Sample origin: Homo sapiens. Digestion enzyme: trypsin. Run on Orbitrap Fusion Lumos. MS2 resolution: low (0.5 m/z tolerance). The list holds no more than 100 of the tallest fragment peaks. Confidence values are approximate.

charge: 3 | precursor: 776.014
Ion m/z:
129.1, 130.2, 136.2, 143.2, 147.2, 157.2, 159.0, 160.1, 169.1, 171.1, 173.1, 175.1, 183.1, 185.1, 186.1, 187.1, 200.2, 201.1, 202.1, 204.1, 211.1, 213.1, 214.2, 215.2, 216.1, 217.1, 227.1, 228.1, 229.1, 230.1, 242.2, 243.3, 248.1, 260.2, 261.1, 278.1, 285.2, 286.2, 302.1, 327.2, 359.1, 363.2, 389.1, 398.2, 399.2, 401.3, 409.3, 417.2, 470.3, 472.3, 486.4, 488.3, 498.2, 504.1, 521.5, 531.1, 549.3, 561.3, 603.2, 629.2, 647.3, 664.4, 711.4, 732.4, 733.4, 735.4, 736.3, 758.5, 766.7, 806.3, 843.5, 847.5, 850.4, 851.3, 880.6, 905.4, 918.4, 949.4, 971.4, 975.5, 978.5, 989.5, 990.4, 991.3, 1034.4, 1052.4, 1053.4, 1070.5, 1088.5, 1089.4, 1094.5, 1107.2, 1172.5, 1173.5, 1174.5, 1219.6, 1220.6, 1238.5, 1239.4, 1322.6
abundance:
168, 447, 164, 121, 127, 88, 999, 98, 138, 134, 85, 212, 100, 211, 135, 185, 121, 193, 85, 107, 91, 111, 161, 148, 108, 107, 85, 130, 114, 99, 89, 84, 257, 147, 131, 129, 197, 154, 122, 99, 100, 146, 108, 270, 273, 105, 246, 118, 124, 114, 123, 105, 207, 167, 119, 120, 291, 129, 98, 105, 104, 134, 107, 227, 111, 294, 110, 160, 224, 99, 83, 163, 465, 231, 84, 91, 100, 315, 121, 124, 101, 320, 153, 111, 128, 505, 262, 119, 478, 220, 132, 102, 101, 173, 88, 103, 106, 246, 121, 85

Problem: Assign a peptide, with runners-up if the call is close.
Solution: LGTYMGHTGAVWCVDADWDTK
Estimated confidence: very high
Could also be: none

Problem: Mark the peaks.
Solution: y1-H2O = 129.1, y1-NH3 = 130.2, Imm-Y = 136.2, y1 = 147.2, Imm-W = 159.0, b2 = 171.1, y2 = 248.1, y3 = 363.2, b4-H2O = 417.2, y4 = 549.3, y5 = 664.4, y6 = 735.4, y6 iso1 = 736.3, y7 = 850.4, y7 iso1 = 851.3, b9 = 918.4, y8 = 949.4, b10-H2O = 971.4, b10 = 989.5, b10 iso1 = 990.4, y9-H2O = 1034.4, y9 = 1052.4, y9 iso1 = 1053.4, b11 = 1088.5, b11 iso1 = 1089.4, y20(2+) = 1107.2, y10 = 1238.5, y10 iso1 = 1239.4

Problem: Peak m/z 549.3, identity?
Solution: That's y4 at m/z 549.3, in other words the last 4 residues (WDTK), charge 1+.

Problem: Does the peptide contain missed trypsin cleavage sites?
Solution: Missed sites: 0.

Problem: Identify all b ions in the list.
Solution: b2, b9, b10 and b11.